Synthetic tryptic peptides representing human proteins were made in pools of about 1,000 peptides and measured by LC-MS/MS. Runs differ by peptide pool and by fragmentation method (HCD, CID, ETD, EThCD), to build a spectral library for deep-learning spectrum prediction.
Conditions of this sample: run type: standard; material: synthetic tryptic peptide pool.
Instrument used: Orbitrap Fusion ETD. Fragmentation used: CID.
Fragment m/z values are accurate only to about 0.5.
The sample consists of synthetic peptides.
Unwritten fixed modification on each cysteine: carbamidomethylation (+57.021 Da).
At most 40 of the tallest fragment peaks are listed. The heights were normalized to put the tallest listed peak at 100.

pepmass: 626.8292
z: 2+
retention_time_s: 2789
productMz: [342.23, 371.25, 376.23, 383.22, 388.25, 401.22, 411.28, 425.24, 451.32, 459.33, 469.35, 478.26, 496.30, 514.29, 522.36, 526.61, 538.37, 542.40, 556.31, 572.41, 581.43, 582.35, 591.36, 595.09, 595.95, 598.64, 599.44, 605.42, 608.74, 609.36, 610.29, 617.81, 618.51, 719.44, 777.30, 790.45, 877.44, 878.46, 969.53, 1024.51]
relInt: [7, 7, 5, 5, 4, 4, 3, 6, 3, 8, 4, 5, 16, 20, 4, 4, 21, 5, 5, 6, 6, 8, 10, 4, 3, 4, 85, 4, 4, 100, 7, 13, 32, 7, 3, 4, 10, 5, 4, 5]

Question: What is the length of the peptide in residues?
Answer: 11 residues.

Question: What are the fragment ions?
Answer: 388.25: y3, 459.33: y4, 572.41: y5, 719.44: y6, 790.45: y7, 877.44: y8, 1024.51: y9, 376.23: b3, 371.25: y3-17, 777.30: b7-17, 617.81: p-18^2+, 878.46: y8 M+1

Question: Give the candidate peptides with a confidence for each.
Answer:
#1 NNFSAFLANVR (99%)

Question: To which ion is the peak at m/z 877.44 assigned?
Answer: m/z 877.44: y8, the last 8 residues (SAFLANVR), charge 1+.

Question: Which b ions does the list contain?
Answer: b3.

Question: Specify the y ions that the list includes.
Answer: y3, y4, y5, y6, y7, y8 and y9.